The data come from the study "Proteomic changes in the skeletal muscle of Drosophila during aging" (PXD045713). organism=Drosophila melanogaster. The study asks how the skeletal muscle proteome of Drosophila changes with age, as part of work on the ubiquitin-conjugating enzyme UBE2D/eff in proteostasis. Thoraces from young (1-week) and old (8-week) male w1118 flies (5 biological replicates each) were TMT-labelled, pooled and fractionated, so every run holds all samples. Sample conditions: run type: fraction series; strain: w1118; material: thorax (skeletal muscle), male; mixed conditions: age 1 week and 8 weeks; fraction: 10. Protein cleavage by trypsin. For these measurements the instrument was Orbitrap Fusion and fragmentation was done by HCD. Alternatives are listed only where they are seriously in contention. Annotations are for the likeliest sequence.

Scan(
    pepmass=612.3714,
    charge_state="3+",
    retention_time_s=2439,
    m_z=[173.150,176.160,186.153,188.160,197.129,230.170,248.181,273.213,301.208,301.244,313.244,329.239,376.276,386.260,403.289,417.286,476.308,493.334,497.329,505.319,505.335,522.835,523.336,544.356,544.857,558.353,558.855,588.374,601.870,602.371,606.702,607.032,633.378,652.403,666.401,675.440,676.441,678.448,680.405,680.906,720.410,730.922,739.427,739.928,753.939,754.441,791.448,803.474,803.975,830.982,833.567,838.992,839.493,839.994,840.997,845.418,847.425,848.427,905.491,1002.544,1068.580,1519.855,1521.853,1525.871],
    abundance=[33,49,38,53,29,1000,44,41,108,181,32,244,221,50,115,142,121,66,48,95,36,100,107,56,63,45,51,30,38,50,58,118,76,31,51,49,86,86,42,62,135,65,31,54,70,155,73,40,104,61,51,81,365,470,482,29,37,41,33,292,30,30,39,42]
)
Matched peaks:
376.276 y1 +K[TMT6plex]
505.319 y2 +E
633.378 y3 +Q
720.410 y4 +S
791.448 y5 +A
905.491 y6 +N
1002.544 y7 +P
680.405 y8 2+ +K[TMT6plex]
753.939 y9 2+ +F
329.239 b1 +[TMT6plex]-V
476.308 b2 +F
833.567 b3 +K[TMT6plex]
417.286 b3 2+
522.835 b5 2+ +PN
558.353 b6 2+ +A
601.870 b7 2+ +S
301.244 a1
606.702 prec-NH3 3+
230.170 cleaved tag
523.336 b5 2+ iso1
558.855 b6 2+ iso1
602.371 b7 2+ iso1
607.032 prec-NH3 3+ iso1
680.906 y8 2+ iso1
Peptide: [TMT6plex]-VFK[TMT6plex]PNASQEK[TMT6plex] [almost certain]
Mods: a TMT 6/10/11-plex tag on the N-terminus, a TMT 6/10/11-plex tag on K3 and a TMT 6/10/11-plex tag on K10; Elemental formula: C75[13C]12H142N17[15N]3O22; Monoisotopic mass: 1834.0921 Da; Error: +0.1 ppm; Explained intensity: 50%; Bonds covered: 9 of 9; Order taken from the database: none